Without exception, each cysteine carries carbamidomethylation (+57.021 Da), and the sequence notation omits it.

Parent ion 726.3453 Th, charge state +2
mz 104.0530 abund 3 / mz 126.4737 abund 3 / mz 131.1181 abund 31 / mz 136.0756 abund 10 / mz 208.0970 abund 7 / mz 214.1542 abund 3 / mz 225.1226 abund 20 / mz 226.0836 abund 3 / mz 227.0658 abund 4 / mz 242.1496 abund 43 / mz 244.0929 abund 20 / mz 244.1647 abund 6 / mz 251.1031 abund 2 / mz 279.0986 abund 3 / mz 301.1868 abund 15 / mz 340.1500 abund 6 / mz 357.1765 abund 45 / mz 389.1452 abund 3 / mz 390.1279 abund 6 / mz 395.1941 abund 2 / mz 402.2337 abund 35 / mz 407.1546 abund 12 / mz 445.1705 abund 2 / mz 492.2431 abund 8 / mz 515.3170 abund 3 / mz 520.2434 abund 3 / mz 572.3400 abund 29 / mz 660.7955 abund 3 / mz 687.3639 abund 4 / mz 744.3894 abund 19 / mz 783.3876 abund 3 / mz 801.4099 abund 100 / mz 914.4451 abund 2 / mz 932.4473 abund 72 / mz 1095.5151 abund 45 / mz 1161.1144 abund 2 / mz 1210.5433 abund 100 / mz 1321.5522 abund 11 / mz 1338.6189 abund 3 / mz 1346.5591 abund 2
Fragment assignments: 244.1647 is y2 +PK | 301.1868 is y3 +G | 402.2337 is y4 +T | 515.3170 is y5 +I | 572.3400 is y6 +G | 687.3639 is y7 +D | 744.3894 is y8 +G | 801.4099 is y9 +G | 932.4473 is y10 +M | 1095.5151 is y11 +Y | 1210.5433 is y12 +D | 242.1496 is b2 +IQ | 357.1765 is b3 +D | 520.2434 is b4 +Y | 914.4451 is y10-H2O | 660.7955 is y13-H2O(2+) | 225.1226 is b2-NH3 | 340.1500 is b3-NH3 | 214.1542 is a2 | 492.2431 is a4 | 244.0929 is internal-QD | 251.1031 is internal-DY-CO | 279.0986 is internal-DY | 407.1546 is internal-QDY | 104.0530 is immonium M | 136.0756 is immonium Y
Likeliest peptide: IQDYMGGDGITGPK
Probability: 0.99
Alternative assignments: n/a
Modified residues: none; Chemical formula: C62H98N16O22S; Error: -0.1 ppm; Intensity explained: 88%; Bond coverage: 11 of 13; Protein: Crh-like protein (SMACR_07003, A0A8S8ZU60); Position in protein: 241-254; Species: Sordaria macrospora; Neutral mass: 1450.676 Da

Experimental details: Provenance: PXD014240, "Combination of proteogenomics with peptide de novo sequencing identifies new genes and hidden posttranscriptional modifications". The sample was obtained from Sordaria macrospora. Enzymatic digestion was performed using trypsin.